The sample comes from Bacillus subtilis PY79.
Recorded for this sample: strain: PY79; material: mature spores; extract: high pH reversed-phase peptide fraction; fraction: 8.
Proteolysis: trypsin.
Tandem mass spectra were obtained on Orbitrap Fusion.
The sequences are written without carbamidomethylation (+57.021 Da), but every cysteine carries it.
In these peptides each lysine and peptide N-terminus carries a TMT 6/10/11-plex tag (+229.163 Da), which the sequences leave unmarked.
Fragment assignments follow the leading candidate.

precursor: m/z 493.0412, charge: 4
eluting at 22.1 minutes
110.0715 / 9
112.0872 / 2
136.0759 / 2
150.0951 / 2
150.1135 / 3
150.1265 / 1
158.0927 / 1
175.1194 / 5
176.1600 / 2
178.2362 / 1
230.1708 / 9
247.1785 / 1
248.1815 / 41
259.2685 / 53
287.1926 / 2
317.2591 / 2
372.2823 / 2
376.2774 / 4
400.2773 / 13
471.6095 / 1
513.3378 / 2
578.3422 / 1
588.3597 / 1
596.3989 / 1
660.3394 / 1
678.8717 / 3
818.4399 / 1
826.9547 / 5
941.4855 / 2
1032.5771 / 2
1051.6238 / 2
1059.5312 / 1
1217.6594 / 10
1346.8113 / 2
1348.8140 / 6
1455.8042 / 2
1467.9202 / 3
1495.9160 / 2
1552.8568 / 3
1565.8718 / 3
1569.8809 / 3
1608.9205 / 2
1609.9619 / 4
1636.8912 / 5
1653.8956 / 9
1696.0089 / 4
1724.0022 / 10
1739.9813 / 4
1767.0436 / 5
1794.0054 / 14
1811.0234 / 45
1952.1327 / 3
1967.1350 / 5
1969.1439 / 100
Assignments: 1969.1439 precursor; 400.2773 b(2); 1217.6594 y(9); 1724.0022 b(12); 230.1708 whole tag; 175.1194 y(1); 1609.9619 b(11); 1696.0089 a(12); 1552.8568 y(12)-17; 1569.8809 y(12); 1467.9202 a(10); 678.8717 y(10)-17^2+; 1495.9160 b(10); 1051.6238 b(8); 1032.5771 y(7); 1455.8042 y(11)-17; 372.2823 a(2); 112.0872 immonium R-17; 287.1926 b(1); 596.3989 b(4); 158.0927 y(1)-17
Candidate: GLPVRGQNSKNNAR (confidence 99%)
Modified residues: only the fixed ones
Explained intensity: 44%
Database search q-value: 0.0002
Source protein: Small ribosomal subunit protein uS13 (rpsM, P20282)
Residues: 94-107
Measured neutral mass: 1968.136 Da